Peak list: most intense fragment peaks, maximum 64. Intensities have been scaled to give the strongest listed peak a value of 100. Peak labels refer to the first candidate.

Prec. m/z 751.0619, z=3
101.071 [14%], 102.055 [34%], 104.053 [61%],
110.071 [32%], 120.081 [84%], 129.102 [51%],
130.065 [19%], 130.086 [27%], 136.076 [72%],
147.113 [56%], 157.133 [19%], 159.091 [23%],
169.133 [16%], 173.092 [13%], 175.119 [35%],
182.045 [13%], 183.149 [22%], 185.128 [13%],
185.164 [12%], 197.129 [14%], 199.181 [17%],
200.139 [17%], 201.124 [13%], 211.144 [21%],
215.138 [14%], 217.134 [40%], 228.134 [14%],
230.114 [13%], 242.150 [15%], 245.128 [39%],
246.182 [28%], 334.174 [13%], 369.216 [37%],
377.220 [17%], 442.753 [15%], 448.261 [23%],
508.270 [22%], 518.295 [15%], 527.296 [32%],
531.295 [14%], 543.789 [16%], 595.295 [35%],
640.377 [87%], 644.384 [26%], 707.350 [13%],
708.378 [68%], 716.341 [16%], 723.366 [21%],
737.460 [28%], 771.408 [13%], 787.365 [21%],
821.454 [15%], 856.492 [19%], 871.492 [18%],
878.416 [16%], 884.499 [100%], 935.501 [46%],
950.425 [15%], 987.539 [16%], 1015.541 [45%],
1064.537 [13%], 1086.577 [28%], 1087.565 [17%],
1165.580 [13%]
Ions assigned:
101.071: imm(Q)
102.055: imm(E)
104.053: imm(M)
120.081: imm(F)
129.102: y1-H2O+
130.086: y1-NH3+
147.113: y1+
173.092: internal AT
183.149: internal LP-CO
200.139: internal NI-CO
211.144: internal LP
217.134: internal PF-CO
228.134: internal NI
245.128: internal PF
246.182: y2+
369.216: b6++
377.220: y3+
442.753: b7++
448.261: y4+
508.270: b8++
527.296: b4+
531.295: y5-CH4SO+
543.789: b9++
595.295: y5+
640.377: b5+
644.384: y6-CH4SO+
707.350: b12-NH3++
708.378: y6+
821.454: y7+
884.499: b7+
935.501: y8+
987.539: a8+
1015.541: b8+
1064.537: y9+
1086.577: b9+
1165.580: y10+
Candidates:
#1 IRQELPFMATENIIM[Oxidation]AMVK (98%)
Formula: C99H167N25O28S3
Calculated monoisotopic mass: 2250.1575 Da
Precursor error: +2.8 ppm
Matched intensity: 69%
Cleavages seen: 15 of 18
Source protein: Adenylosuccinate lyase (ADSL, P30566)
Organism: Homo sapiens
Order not shown by the fragments: I1-E4

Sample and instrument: Taxon: Homo sapiens. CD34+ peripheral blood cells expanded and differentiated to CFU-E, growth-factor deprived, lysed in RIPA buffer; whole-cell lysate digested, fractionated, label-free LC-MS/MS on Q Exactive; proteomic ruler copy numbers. Experimental condition: strain: primary erythroid progenitor (CFU-E) cells; material: whole cell lysate; clinical group: healthy donor; treatment: unstimulated, growth factor deprived; method: label-free LC-MS/MS, Q Exactive. Peptides were produced with trypsin as the protease. Fragmentation used: HCD.